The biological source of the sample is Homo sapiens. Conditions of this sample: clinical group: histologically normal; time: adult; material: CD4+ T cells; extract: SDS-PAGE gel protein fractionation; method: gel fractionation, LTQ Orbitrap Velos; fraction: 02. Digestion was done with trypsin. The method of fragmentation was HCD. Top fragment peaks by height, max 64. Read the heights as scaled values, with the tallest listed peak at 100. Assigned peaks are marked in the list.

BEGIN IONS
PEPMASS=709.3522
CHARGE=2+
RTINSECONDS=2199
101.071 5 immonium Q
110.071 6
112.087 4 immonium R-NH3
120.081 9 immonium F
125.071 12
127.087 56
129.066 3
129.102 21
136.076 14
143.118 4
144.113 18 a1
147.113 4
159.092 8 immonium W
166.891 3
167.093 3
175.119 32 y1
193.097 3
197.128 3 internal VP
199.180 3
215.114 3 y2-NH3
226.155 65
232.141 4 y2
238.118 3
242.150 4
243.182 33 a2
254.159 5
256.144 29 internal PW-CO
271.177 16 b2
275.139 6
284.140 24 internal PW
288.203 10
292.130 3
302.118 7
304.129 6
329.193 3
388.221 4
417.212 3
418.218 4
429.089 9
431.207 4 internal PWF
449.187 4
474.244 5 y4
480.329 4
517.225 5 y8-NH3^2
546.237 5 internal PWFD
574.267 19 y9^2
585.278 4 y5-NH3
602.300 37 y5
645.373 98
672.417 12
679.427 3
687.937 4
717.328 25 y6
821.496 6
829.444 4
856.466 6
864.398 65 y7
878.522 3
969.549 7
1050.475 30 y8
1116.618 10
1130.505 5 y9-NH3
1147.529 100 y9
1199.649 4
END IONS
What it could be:
#1 [+43.0058]-KVPWFDQQNGR (fairly high, 95%)
#2 K[+43.0058]VPWFDQQNGR (very low, 5%)
Chemical formula: C63H92N20O18
Theoretical neutral mass: 1416.6898 Da
Precursor mass error: +0.0 ppm
Explained intensity: 54%
Protein's organism: Homo sapiens
Stretches of unproven order: K1-V2, Q8-N9